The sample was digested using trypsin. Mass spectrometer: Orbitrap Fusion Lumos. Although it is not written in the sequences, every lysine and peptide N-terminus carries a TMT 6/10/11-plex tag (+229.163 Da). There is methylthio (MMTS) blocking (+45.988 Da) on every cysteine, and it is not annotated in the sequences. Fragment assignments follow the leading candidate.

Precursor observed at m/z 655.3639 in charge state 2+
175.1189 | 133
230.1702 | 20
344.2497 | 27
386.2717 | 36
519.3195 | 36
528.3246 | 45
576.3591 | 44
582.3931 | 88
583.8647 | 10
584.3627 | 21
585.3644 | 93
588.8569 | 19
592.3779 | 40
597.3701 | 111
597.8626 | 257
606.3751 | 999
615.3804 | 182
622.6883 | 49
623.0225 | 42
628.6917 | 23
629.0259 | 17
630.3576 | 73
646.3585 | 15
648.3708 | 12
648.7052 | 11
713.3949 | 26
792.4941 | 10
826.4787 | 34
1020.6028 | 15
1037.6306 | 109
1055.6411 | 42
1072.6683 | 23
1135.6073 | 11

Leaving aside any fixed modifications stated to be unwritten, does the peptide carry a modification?
Yes, specifically phosphorylation on T3.

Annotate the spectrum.
175.1189 is y1, 230.1702 is whole tag, 386.2717 is b1, 519.3195 is b8-H3PO4^2, 582.3931 is b3-H3PO4, 606.3751 is precursor-H3PO4^2, 630.3576 is y6, 646.3585 is precursor-H2O^2, 713.3949 is y7-H3PO4, 826.4787 is y8-H3PO4, 1037.6306 is b8-H3PO4, 1135.6073 is b8

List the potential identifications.
* RLT[Phospho]GGLLDR: high, 99%

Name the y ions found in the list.
y1 and y6.